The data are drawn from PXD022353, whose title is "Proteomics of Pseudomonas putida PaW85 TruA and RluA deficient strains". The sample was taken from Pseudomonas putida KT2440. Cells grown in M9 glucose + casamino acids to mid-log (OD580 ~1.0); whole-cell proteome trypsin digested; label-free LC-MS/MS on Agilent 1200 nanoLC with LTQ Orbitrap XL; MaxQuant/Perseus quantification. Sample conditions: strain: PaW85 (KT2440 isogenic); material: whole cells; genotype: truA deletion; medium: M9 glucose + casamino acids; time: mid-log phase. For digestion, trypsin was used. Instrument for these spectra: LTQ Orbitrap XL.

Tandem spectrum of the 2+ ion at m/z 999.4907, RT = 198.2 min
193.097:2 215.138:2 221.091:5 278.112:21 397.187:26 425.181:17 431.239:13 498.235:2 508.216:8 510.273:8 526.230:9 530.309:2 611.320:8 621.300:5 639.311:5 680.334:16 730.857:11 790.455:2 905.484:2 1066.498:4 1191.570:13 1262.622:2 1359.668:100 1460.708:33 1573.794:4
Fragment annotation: a2 = 193.097; IT internal = 215.138; b2 = 221.091; b3 = 278.112; a4 = 397.187; b4 = 425.181; y3 = 431.239; y4 = 530.309; a6 = 611.320; b6-18 = 621.300; b6 = 639.311; y13^2+ = 680.334; y14^2+ = 730.857; y6 = 790.455; y7 = 905.484; y11 = 1191.570; y12 = 1262.622; y13 = 1359.668; y14 = 1460.708; y15 = 1573.794
Candidate sequences:
- GYGFITPAGGGDDLFVHFK (0.99)
Modified residues: none | Chemical formula: C95H132N22O26 | Intensity explained: 90% | Bond coverage: 11 of 18 | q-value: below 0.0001 | Protein: Nucleic acid cold-shock chaperone (cspA-II, Q88K29) | Location: 17-35 | Organism: Pseudomonas putida | Measured neutral mass: 1996.967 Da | Stretches of unproven order: G1-Y2, G9-D12, L14-F15, H17-K19